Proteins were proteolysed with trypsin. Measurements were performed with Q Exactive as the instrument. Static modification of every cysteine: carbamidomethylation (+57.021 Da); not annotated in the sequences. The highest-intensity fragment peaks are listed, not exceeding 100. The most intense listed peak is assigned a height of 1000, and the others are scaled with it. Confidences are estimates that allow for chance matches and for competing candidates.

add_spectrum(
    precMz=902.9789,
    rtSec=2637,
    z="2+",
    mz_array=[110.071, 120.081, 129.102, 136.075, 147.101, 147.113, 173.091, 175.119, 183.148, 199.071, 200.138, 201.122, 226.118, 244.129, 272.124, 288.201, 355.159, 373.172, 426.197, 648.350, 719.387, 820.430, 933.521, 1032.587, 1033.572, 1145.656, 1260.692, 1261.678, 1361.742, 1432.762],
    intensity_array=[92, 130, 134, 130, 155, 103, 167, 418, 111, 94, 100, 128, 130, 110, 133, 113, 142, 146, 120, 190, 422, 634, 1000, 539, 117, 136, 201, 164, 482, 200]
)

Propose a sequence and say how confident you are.
1. DGVTATDLVLTATQMLR: 0.99

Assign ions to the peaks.
175.119 [y1], 288.201 [y2], 648.350 [y5], 719.387 [y6], 820.430 [y7], 933.521 [y8], 1032.587 [y9], 1145.656 [y10], 1260.692 [y11], 1361.742 [y12], 1432.762 [y13], 272.124 [b3], 373.172 [b4], 355.159 [b4-H2O], 426.197 [b5-H2O], 244.129 [a3], 173.091 [internal-TA], 201.122 [internal-VT]